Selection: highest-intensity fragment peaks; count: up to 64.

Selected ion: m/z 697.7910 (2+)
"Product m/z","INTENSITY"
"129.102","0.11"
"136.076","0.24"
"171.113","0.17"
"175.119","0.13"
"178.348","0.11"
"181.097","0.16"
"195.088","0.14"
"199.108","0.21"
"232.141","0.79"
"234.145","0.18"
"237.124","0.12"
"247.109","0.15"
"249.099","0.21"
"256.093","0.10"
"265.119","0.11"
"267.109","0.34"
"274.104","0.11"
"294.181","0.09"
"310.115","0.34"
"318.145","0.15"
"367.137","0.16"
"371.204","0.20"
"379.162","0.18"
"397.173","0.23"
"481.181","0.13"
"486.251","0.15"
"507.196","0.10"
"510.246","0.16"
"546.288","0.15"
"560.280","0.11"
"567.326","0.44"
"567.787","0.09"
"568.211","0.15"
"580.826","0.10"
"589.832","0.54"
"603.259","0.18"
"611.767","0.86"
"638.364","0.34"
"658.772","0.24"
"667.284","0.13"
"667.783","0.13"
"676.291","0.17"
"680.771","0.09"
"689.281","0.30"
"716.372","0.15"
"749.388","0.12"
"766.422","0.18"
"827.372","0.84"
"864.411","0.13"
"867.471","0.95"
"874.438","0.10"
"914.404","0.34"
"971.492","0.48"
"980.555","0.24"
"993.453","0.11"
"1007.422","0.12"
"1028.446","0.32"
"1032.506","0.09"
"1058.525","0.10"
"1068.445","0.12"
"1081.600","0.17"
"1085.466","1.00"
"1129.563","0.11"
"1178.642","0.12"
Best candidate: [+43.0058]-EHGNSPGYYDGR
Confidence: 85%
Formula: C58H79N19O22
Calculated monoisotopic mass: 1393.5647 Da
Matched intensity: 40%
Protein: Ribulose bisphosphate carboxylase small subunit 1A, chloroplastic (RBCS-1A, P10795)
Neutral mass: 1393.567 Da
Order not shown by the fragments: P6-D10
Peaks accounted for: 136.076: Y immonium; 175.119: y1+; 232.141: y2+; 310.115: b2+; 318.145: internal-PGY; 367.137: b3+; 481.181: b4+; 568.211: b5+; 603.259: y11-NH3++; 611.767: y11++; 689.281: p-NH3++; 827.372: y7+; 914.404: y8+; 1028.446: y9+; 1068.445: y10-NH3+; 1085.466: y10+

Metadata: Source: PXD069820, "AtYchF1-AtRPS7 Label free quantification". The specimen is from Arabidopsis thaliana. The sample: material: whole seedlings; time: 11 days old. The peptides result from digestion with trypsin. The measurements used Orbitrap Fusion Lumos as the mass spectrometer and HCD for fragmentation.